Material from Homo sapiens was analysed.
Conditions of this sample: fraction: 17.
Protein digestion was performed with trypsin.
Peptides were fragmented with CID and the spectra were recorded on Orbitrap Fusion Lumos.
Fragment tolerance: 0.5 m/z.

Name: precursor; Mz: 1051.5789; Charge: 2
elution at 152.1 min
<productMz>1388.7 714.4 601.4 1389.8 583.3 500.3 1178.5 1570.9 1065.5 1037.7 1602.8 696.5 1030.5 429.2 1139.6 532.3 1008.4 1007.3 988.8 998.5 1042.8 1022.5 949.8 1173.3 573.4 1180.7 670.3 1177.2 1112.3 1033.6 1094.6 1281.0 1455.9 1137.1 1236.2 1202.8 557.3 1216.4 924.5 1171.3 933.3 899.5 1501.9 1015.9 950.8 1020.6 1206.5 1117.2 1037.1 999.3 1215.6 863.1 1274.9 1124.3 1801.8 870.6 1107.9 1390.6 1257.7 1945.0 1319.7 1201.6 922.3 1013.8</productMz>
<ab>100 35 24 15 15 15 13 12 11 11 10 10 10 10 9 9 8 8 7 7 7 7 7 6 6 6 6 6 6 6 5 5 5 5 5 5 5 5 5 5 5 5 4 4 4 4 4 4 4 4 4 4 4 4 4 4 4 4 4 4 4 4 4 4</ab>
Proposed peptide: [TMT6plex]-AQATIPLLGYVVDEMPR (prob. 0.99)
Modified residues: a TMT 6/10/11-plex tag on the N-terminus
Precursor mass error: -0.6 ppm
Intensity explained: 60%
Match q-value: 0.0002
From protein: FYVE, RhoGEF and PH domain-containing protein 4 (FGD4, Q96M96)
Residues: 685-701
Residues the ladder does not order: A1-Q2, P6-L7, E14-R17
Peak annotations:
532.3	y4
1008.4	y8
1065.5	y9
1178.5	y10
1388.7	y12
1501.9	y13
1602.8	y14
429.2	b2
500.3	b3
601.4	b4
714.4	b5
924.5	b7
1037.7	b8
1094.6	b9
1257.7	b10
1455.9	b12
1570.9	b13
583.3	b4-H2O
696.5	b5-H2O
1020.6	b8-NH3
573.4	a4
1389.8	y12 iso1